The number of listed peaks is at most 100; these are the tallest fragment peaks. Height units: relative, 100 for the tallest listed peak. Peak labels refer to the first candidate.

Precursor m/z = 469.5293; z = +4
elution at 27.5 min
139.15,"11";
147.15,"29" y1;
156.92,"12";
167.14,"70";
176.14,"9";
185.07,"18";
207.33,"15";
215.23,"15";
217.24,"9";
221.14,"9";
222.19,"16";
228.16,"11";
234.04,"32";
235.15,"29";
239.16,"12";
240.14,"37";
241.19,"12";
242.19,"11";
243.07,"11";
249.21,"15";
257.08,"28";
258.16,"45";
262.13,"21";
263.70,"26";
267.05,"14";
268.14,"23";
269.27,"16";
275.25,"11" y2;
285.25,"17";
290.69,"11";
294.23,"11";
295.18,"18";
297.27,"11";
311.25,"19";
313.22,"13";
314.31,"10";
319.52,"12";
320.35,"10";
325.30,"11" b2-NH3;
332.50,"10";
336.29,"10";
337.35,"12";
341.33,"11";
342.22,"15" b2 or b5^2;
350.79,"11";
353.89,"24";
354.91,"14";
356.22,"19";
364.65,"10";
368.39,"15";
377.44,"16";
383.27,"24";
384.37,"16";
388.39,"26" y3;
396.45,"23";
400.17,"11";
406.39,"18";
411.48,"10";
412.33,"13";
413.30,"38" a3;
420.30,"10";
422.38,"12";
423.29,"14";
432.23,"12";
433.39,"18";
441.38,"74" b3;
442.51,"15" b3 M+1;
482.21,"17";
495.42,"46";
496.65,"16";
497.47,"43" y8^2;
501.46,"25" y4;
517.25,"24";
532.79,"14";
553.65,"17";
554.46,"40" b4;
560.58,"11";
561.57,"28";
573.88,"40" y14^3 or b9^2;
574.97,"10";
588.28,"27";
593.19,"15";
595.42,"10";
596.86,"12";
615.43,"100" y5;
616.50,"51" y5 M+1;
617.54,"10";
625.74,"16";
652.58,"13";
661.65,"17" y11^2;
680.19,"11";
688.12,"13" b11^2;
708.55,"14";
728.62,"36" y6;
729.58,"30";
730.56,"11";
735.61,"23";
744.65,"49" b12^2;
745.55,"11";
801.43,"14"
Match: RK[+57.0215]VIEQAQHINLLQK
Certainty: 0.30
Alternative assignments: [+57.0215]-RKVIEQAQHINLLQK [0.25]; RKVIE[+57.0215]QAQHINLLQK [0.15]; something unlisted [0.30]
These differ only in where the modification sits.
Measured neutral mass: 1874.088 Da

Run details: Sample species: Ovis aries. Sample conditions: strain: Ile-de-France; material: granulosa cells from preovulatory follicles; fraction: gel band 3. Peptides were produced with trypsin as the protease. Recorded on LTQ Orbitrap Velos. Fragment masses are of low resolution, good to about 0.5 m/z.